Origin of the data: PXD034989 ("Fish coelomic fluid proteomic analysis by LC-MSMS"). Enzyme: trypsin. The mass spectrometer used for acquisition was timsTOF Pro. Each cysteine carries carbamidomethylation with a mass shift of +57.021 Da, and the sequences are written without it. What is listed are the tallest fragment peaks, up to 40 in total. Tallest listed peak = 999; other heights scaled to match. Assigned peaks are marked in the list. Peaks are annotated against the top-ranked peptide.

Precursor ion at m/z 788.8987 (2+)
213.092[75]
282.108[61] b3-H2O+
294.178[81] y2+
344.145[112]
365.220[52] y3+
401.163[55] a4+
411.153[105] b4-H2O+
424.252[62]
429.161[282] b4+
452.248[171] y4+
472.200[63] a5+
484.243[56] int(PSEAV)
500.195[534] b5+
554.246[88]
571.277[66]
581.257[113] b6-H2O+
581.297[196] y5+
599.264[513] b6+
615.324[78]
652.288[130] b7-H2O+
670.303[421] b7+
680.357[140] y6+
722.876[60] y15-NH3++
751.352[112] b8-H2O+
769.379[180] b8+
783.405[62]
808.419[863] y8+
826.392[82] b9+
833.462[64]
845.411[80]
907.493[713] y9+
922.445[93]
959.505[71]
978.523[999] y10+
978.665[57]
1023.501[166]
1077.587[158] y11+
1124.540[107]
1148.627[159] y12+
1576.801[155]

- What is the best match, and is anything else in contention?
  DPSEAVAVGAVESAFK, probability 99%

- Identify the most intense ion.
  The peak at m/z 978.523 is assigned to y10+, which represents the last 10 residues (AVGAVESAFK), charge 1+.

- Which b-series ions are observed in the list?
  b4, b5, b6, b7, b8 and b9.

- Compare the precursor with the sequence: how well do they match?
  Compared with the calculated m/z (788.8963), the error amounts to +3.0 ppm.

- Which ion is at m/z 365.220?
  The signal at m/z 365.220 corresponds to y3+, namely the last 3 residues (AFK), charge 1+.